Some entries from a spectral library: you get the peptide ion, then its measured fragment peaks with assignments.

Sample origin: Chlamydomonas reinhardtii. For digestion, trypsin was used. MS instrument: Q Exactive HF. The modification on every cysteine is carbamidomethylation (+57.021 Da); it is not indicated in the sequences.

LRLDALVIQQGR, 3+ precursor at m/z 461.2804
102.055 2
110.071 4
115.087 2
120.081 18
129.102 15
130.086 3
133.086 8
136.076 11
144.080 2
158.091 3 y1-NH3
167.055 4
169.098 2
171.113 3
175.119 21 y1
178.053 4
183.150 5
185.165 5
192.111 6
199.143 2
210.024 6
210.730 5
213.159 3
215.138 5
225.044 3
246.168 16
283.174 10
285.205 5
288.204 4
293.218 7
296.033 6
297.083 2
312.167 5
325.160 6
332.199 6
338.180 14
341.018 8
343.177 6 y3-NH3
346.213 8
353.216 6
359.028 100
360.200 14 y3
383.215 30
387.717 9
402.090 10
429.086 32
443.284 24
462.928 9
471.231 14 y4-NH3
477.172 3
485.246 19
488.254 66 y4
496.297 14
498.301 26 b4
518.317 15
531.220 23
549.303 17
569.339 64 b5
584.337 27
588.224 14
589.369 4
591.385 18
601.341 57 y5
631.411 2
644.306 25
654.423 39
682.424 100 b6
700.413 22 y6
753.493 40 a7
773.342 46
781.494 82 b7
853.417 23
919.498 42
Estimated probability: 99%

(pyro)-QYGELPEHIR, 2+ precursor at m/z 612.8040
102.055 2 Imm-E
120.081 2
129.102 4
136.076 3 Imm-Y
147.112 2
170.045 1
171.112 1
175.119 7 y1
185.165 3
187.071 9
201.123 3
210.656 2
219.136 1
224.067 3
226.118 2
229.119 2
243.133 1
247.108 2 a2
260.087 6
262.149 2
272.134 1
275.101 3 b2
286.138 2
288.202 3 y2
295.140 3
300.153 1 int. GEL
302.813 1
304.126 1 a3
306.731 1
308.166 1
313.150 2
315.129 1
332.121 2 b3
337.153 1
342.177 3
355.066 2
357.065 3
359.155 3
364.160 2 int. PEH
369.184 3
386.215 3
395.224 2
425.261 8 y3
426.207 3
429.271 1
433.172 3 a4
443.235 8
452.175 2
457.235 3
461.166 2 b4
470.192 3
488.204 2
507.291 1
541.341 1
554.299 6 y4
569.337 4
580.295 4
595.347 4
606.299 14
620.325 5
634.334 7 y5-NH3
645.261 3
651.356 100 y5
708.342 5
718.354 10
722.434 8
753.368 18
755.453 4
764.433 17 y6
771.416 5
864.396 21
882.409 30
897.432 7
1009.550 9
1027.557 18
Estimated probability: 99%